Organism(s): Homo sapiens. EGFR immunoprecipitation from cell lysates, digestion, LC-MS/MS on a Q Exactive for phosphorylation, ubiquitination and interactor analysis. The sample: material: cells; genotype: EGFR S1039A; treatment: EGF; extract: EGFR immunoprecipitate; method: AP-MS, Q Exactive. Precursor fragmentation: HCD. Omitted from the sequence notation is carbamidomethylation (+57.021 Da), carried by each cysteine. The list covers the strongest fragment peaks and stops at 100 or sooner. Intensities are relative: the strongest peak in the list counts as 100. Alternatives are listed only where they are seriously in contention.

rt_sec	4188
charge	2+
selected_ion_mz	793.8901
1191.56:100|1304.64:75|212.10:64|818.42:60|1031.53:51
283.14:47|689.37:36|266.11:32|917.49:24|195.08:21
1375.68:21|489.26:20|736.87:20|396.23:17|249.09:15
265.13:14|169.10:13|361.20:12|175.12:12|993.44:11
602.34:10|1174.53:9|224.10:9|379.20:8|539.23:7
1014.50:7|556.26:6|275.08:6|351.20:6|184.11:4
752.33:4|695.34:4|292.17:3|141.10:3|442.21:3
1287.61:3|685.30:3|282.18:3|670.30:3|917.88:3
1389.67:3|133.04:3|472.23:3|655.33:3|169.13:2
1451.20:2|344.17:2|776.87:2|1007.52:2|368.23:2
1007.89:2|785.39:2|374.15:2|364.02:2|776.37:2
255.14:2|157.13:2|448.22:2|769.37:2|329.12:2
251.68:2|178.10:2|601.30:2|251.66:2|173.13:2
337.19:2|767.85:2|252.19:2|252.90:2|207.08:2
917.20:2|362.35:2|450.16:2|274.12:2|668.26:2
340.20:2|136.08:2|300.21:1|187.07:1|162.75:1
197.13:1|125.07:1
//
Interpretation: NPALCNVESIQWR, secure, 99%
Formula: C68H107N21O21S
Calculated monoisotopic mass: 1585.7671 Da
Cleavages seen: 12 of 12
From protein: Epidermal growth factor receptor (EGFR, P00533)
Observed mass: 1585.766 Da
Assigned peaks: imm. C(cam) 133.04, int PA-CO 141.10, int PA 169.10, y1 175.12, a2 184.11, b2-NH3 195.08, b2 212.10, a3 255.14, b3-H2O 265.13, b3-NH3 266.11, int LC 274.12, int CN 275.08, int PAL 282.18, b3 283.14, y2-NH3 344.17, y2 361.20, a4 368.23, int CNV 374.15, b4-NH3 379.20, b4 396.23, int PALC 442.21, y3-NH3 472.23, y3 489.26, b5-NH3 539.23, b5 556.26, y4 602.34, b6 670.30, y5 689.37, y12++ 736.87, b7 769.37, y6 818.42, y7 917.49, y8-NH3 1014.50, y8 1031.53, y9-NH3 1174.53, y9 1191.56, y10-NH3 1287.61, y10 1304.64, y11 1375.68